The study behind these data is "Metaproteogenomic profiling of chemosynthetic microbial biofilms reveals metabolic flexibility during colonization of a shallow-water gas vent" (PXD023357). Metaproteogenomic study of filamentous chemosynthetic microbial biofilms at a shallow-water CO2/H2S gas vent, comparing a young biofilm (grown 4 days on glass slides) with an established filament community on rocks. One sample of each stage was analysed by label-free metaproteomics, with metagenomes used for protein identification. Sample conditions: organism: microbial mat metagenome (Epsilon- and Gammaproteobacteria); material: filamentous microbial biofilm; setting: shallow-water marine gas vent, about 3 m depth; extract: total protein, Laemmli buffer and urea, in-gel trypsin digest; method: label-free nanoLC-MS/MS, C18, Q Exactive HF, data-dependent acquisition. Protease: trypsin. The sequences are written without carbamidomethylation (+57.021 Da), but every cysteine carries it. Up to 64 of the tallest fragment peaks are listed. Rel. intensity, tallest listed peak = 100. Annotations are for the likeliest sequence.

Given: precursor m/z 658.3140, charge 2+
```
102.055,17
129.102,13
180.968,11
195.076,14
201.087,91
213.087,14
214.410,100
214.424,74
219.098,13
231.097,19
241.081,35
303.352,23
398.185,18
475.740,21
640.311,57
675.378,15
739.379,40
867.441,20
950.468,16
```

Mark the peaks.
219.098 y2 +EA; 398.185 b3 +IM(ox)H; 640.311 b5 +LE; 739.379 b6 +V; 867.441 b7 +Q; 201.087 y2-18; 675.378 b6-64; 950.468 b8-18; 475.740 b8-18(2+); 213.087 internal-TE-18; 231.097 internal-TE; 102.055 immonium E

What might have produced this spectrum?
IM(ox)HLEVQTEEA
Chance of being right: 0.99